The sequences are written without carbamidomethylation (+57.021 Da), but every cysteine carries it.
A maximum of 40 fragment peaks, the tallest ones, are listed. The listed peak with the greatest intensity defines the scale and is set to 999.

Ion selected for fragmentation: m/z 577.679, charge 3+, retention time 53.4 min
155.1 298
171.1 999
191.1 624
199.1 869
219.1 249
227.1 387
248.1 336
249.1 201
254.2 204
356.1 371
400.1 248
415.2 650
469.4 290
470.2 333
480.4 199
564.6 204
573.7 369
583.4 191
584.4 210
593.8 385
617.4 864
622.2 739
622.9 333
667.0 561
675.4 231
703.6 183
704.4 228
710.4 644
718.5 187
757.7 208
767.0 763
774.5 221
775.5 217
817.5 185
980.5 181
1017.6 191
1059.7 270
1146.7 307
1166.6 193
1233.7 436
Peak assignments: 155.1 y1, 254.2 y2, 480.4 y4, 817.5 y7, 1059.7 y10, 1146.7 y11, 573.7 y11++, 1233.7 y12, 617.4 y12++, 667.0 y13++, 710.4 y14++, 767.0 y15++, 199.1 b2, 171.1 a2
Shortlist:
#1 VVLSVSSGGQHTVLLVK[Label:13C(6)15N(2)] (99%)
Formula: C71[13C]6H135N19[15N]2O23 | Share of listed intensity explained: 47% | Bond coverage: 10 of 16 | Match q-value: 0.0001 | Taxon: Homo sapiens

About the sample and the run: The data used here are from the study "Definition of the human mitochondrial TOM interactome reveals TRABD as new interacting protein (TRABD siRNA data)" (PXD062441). Taxonomy: Homo sapiens. The study maps the human mitochondrial TOM complex interactome and identifies TRABD as a new interactor. In this dataset, HEK293 cells were treated with TRABD siRNA or non-targeting siRNA, SILAC labelled, and lysates were mixed to measure the effect of TRABD knockdown on the cellular proteome, in four biological replicates with a label switch. Sample details: strain: HEK293 Flp-In T-REx; material: whole cell lysate; medium: SILAC DMEM high glucose with 10% dialyzed FBS; time: 72 h after siRNA transfection; silac mix: TRABD siRNA versus non-targeting siRNA. The proteins underwent trypsin digestion. MS2 spectra: HCD, acquired on Orbitrap Ascend. Low-resolution MS/MS; allow 0.5 m/z on fragment masses.